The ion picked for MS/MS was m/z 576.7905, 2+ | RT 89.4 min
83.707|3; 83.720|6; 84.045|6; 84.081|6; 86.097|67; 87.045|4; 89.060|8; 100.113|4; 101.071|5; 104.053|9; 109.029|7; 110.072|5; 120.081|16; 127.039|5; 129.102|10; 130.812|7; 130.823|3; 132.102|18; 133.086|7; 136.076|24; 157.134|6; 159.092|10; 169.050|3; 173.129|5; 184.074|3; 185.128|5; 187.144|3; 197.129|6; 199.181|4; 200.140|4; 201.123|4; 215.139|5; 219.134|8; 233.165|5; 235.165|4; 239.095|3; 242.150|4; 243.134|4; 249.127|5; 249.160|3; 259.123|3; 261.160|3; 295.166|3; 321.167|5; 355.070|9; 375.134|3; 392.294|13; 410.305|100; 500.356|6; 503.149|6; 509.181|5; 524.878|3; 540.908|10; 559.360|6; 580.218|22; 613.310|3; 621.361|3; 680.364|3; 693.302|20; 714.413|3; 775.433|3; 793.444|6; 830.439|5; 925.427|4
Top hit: [Gln->pyro-Glu]-QHMEALLQSL
ID confidence: 0.90
Other contenders: FWDMLQLSI - 0.05
Precursor mass error: +1.7 ppm
Explained intensity: 30%
Bond coverage: 5 of 9
Observed mass: 1151.566 Da
Order not shown by the fragments: Q1-E4, L7-Q8
Marked peaks (first sequence):
imm(L/I)	86.097
b5	580.218
b6	693.302
y1	132.102
imm(M)	104.053
y2	219.134
a1	84.045
b4	509.181
imm(Q)	101.071
imm(H)	110.072
y2-H2O	201.123

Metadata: The sample originates from Homo sapiens. Protease: none. Mass spectrometer: orbitrap.